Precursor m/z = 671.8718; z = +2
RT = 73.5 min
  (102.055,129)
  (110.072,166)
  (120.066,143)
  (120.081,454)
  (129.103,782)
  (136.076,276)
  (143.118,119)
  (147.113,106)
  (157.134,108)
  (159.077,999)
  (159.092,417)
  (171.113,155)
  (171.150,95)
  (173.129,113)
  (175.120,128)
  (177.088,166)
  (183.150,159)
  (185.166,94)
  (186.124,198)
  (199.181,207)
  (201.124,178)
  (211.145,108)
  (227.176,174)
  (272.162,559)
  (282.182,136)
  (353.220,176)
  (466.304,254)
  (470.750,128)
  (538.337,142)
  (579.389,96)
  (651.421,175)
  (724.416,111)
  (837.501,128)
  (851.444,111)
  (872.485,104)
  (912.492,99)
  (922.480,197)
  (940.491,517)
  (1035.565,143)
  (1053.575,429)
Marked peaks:
102.055,a1
120.066,y1
143.118,internal LG-CO
159.077,y2-H2O
159.092,W immonium
171.113,internal LG
177.088,y2
183.150,internal PL-CO
186.124,internal GK
199.181,internal LL-CO
211.145,internal PL
227.176,internal LL
272.162,y3-H2O
282.182,internal PLA
353.220,internal PLAA
466.304,internal PLAAL
470.750,b9++
579.389,internal PLAALL
851.444,b8-H2O
912.492,a9
922.480,b9-H2O
940.491,b9
1035.565,b10-H2O
1053.575,b10
ID: ESWGKPLAALLGT
Posterior probability: 0.90
Modified residues: none
Calculated monoisotopic mass: 1341.7293 Da
Mass error: -0.2 ppm
Explained intensity: 65%
Cleavages seen: 4 of 12
Termini: one end was not made by the enzyme

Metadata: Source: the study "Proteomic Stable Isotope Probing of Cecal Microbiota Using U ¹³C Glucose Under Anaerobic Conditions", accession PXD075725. Recorded for this sample: organism: mouse cecal microbiota; treatment: 100% U-13C glucose labelling; medium: deoxygenated M9 medium with 0.3 g/L sodium thioglycolate; setting: anaerobic incubation. The sample was digested using trypsin. Data were collected with HCD fragmentation on Orbitrap Fusion Lumos.